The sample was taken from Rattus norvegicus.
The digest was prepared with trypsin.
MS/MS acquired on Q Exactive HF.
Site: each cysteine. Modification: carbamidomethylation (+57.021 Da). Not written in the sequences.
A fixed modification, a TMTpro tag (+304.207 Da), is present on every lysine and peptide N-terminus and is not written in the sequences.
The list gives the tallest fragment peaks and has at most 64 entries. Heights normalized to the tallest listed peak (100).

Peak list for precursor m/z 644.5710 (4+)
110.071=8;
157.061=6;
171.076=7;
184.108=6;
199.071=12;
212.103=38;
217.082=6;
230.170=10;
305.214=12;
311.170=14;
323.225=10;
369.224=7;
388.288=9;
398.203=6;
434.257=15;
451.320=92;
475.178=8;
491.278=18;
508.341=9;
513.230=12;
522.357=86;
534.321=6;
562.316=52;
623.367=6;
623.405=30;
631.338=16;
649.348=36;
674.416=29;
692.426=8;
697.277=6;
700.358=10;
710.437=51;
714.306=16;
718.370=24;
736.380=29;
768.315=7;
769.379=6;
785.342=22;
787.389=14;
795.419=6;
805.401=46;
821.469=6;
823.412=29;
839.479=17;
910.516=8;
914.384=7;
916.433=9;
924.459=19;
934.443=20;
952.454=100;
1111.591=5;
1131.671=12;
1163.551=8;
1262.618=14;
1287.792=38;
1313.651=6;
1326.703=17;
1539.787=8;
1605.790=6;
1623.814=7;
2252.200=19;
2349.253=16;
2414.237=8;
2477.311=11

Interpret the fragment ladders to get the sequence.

The precursor, m/z 644.5710 with charge state 4+, has neutral mass 2574.255 Da.

y fragments, read from the C-terminus, starting with one water and one proton (19.018):
y1 451.320: +432.302 = K(+304.21)
y2 522.357: +71.037 = A
y3 623.405: +101.048 = T
y4 710.437: +87.032 = S
y5 839.479: +129.042 = E
y6 910.516: +71.037 = A
y8 1111.591: +201.075 = a gap that fits N + S (order open)
y10 1313.651: +202.060 = a gap that fits A + M, or D + S (order open)
y? 1623.814: +310.163 = a gap (residues unknown)
From the end of the y ladder to the whole peptide (MH+): 951.45 = a gap (residues unknown)

b ladder (N-terminus first), start = proton (1.007):
b1 434.257: +433.250 = E with the terminal +304.21
b2 491.278: +57.021 = G
b3 562.316: +71.038 = A
b4 649.348: +87.032 = S
b5 736.380: +87.032 = S
b6 823.412: +87.032 = S
b7 952.454: +129.042 = E
b9 1163.551: +211.097 = a gap that fits N + P (order open)
b10 1262.618: +99.067 = V

From these steps alone: EGASSSE{211.097}V{202.060}{201.075}AESTAK.

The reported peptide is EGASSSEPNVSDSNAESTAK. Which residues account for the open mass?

- PN: calculated 211.096, observed 211.097
- SD: calculated 202.059, observed 202.060
- SN: calculated 201.075, observed 201.075
Total: 2574.254 Da calculated, 2574.255 Da from the precursor.

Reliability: near certain, 99%
Labelled peaks:
  451.320 y1 +K
  522.357 y2 +A
  623.405 y3 +T
  710.437 y4 +S
  839.479 y5 +E
  910.516 y6 +A
  1111.591 y8 +SN
  1313.651 y10 +SD
  1623.814 y13 +PNV
  434.257 b1 +E
  491.278 b2 +G
  562.316 b3 +A
  649.348 b4 +S
  736.380 b5 +S
  823.412 b6 +S
  952.454 b7 +E
  1163.551 b9 +PN
  1262.618 b10 +V
  692.426 y4-H2O
  821.469 y5-H2O
  1605.790 y13-H2O
  631.338 b4-H2O
  718.370 b5-H2O
  805.401 b6-H2O
  934.443 b7-H2O
  534.321 a3
  795.419 a6
  924.459 a7
  184.108 int(PN-CO)
  199.071 int(SE-H2O)
  212.103 int(PN)
  217.082 int(SE)
  311.170 int(PNV)
  398.203 int(PNVS)
  513.230 int(PNVSD)
  305.214 whole tag